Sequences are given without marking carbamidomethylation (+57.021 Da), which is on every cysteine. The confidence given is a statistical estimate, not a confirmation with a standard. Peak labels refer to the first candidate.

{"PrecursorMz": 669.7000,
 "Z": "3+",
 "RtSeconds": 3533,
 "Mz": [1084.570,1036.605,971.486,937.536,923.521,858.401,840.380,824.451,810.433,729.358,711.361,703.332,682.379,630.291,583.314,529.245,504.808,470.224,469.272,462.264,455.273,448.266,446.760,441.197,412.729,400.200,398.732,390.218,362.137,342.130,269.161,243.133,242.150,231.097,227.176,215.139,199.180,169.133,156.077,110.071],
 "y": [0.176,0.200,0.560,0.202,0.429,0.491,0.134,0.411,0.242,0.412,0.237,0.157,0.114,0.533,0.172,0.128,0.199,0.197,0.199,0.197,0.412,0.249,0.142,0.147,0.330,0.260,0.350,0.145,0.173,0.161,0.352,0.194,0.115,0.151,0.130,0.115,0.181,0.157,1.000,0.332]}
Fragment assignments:
156.077  y1
269.161  y2
400.200  y3
529.245  y4
630.291  y5
729.358  y6
858.401  y7
971.486  y8
1084.570  y9
441.197  b4
682.379  b6
810.433  b7
923.521  b8
462.264  b8^2+
1036.605  b9
169.133  a2
199.180  internal II-CO
215.139  internal IE-CO
227.176  internal II
231.097  internal TE
242.150  internal LQ
243.133  internal IE
342.130  internal PED
362.137  internal TEM
470.224  internal PEDK
110.071  H immonium
Putative peptide: VPEDKLQIIIEVTEMLH (very strong)
Elemental formula: C90H151N21O28S | Matched intensity: 68% | Cleavages seen: 12 of 16 | Measured neutral mass: 2006.078 Da | Residues whose order the peaks leave open: V1-D4, K5-L6

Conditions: Taxonomy: Homo sapiens. The experiment used HCD for fragmentation.